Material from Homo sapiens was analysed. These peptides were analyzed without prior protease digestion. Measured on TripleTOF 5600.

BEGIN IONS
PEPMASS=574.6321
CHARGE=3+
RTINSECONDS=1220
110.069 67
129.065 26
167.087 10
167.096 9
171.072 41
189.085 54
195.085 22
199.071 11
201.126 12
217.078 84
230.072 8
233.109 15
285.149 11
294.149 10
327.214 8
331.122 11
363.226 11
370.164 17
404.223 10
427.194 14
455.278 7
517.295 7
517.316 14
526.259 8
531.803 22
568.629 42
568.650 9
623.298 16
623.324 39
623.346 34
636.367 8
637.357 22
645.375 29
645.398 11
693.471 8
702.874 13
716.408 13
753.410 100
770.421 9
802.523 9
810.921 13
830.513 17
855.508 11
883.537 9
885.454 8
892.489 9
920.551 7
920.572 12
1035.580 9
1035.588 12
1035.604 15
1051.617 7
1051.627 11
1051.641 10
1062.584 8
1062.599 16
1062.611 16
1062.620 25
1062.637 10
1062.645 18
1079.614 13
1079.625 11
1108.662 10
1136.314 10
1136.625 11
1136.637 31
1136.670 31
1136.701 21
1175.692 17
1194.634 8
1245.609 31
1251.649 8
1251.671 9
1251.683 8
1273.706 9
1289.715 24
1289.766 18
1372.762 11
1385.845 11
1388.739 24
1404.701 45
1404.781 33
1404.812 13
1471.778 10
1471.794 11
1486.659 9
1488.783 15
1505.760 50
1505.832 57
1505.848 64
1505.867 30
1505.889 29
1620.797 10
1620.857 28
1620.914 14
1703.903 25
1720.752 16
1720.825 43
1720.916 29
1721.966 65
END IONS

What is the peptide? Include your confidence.
TDTDNLGIRIPVGHVD [high]

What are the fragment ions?
y2 at 233.109 | y3 at 370.164 | y4 at 427.194 | y5 at 526.259 | y6 at 623.324 | y8 at 892.489 | y10 at 1062.611 | y10²⁺ at 531.803 | y11 at 1175.692 | y12 at 1289.715 | y12²⁺ at 645.375 | y13 at 1404.781 | y13²⁺ at 702.874 | y14 at 1505.832 | y14²⁺ at 753.410 | y15 at 1620.857 | y15²⁺ at 810.921 | b2 at 217.078 | y12-H2O²⁺ at 636.367 | y14-NH3 at 1488.783 | b2-H2O at 199.071 | b14-H2O at 1471.778 | a2 at 189.085 | precursor-H2O³⁺ at 568.629 | int GIR at 327.214 | int TDN at 331.122 | imm(H) at 110.069